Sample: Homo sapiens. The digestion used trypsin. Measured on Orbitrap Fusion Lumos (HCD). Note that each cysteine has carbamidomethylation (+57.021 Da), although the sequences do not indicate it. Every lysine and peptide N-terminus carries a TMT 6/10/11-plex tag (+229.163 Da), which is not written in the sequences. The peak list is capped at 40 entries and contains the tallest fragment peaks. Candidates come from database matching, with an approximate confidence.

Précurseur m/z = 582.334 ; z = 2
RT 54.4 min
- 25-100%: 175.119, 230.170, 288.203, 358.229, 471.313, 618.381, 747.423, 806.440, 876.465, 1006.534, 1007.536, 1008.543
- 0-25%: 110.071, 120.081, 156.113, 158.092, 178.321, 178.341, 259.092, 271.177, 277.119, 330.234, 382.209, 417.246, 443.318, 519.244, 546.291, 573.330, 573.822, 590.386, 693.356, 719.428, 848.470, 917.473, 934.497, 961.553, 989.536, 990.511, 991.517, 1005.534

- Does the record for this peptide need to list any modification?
  Modifications to report: none.

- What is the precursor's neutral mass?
  The m/z less the proton mass (1.00728), all multiplied by 2, is 1162.653 Da.

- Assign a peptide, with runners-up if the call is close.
  QLFEELR (confident)

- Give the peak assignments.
  F immonium 120.08, y_1-NH3 158.09, y_1 175.12, intact tag 230.17, internal-EE 259.09, y_2-NH3 271.18, internal-FE 277.12, y_2 288.20, a_1 330.23, b_1 358.23, y_3 417.25, a_2 443.32, b_2 471.31, internal-LFEE 519.24, y_4 546.29, precursor-H2O²⁺ 573.33, precursor-NH3²⁺ 573.82, a_3 590.39, b_3 618.38, y_5 693.36, a_4 719.43, b_4 747.42, y_6 806.44, a_5 848.47, b_5 876.47

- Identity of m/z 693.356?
  The annotation at m/z 693.356 is y_5, which stands for the last 5 residues (FEELR), charge 1+.

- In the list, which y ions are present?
  y1, y2, y3, y4, y5 and y6.

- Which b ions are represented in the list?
  b1, b2, b3, b4 and b5.

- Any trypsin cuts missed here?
  It has none.